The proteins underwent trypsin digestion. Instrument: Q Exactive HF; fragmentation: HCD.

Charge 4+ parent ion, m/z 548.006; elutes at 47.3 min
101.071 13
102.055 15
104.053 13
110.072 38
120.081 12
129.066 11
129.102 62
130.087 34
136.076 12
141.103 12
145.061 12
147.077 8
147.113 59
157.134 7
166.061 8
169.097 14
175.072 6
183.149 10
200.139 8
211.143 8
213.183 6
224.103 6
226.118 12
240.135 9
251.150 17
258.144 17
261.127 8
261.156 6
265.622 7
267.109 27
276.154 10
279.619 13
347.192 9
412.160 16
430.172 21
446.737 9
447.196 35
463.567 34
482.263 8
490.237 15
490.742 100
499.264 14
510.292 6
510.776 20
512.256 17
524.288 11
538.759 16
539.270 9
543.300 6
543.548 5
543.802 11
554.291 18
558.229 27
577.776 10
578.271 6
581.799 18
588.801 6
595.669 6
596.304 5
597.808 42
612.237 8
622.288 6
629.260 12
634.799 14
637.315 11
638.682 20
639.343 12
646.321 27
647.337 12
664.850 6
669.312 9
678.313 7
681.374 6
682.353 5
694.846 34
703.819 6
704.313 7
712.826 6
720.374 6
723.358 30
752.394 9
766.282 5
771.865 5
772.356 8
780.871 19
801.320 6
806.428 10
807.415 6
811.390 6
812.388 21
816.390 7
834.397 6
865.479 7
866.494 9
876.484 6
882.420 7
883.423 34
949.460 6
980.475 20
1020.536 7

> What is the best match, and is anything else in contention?
HEYQAN(deam)GPEDLNRTCIAEK (0.99)

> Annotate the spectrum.
m/z 101.071: immonium Q
m/z 102.055: immonium E
m/z 110.072: immonium H
m/z 129.102: y1-H2O
m/z 130.087: y1-NH3
m/z 136.076: immonium Y
m/z 147.113: y1
m/z 258.144: y2-H2O
m/z 267.109: b2
m/z 276.154: y2
m/z 279.619: b4++
m/z 347.192: y3
m/z 412.160: b3-H2O
m/z 430.172: b3
m/z 463.567: y12+++
m/z 499.264: int(DLNR)
m/z 524.288: y9++
m/z 558.229: b4
m/z 581.799: y10++
m/z 612.237: b5-NH3
m/z 637.315: y11-H2O++
m/z 646.321: y11++
m/z 694.846: y12++
m/z 723.358: y13++
m/z 771.865: y14-H2O++
m/z 772.356: y14-NH3++
m/z 780.871: y14++
m/z 801.320: b7
m/z 816.390: y15++

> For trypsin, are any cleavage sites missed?
n = 1; after R13.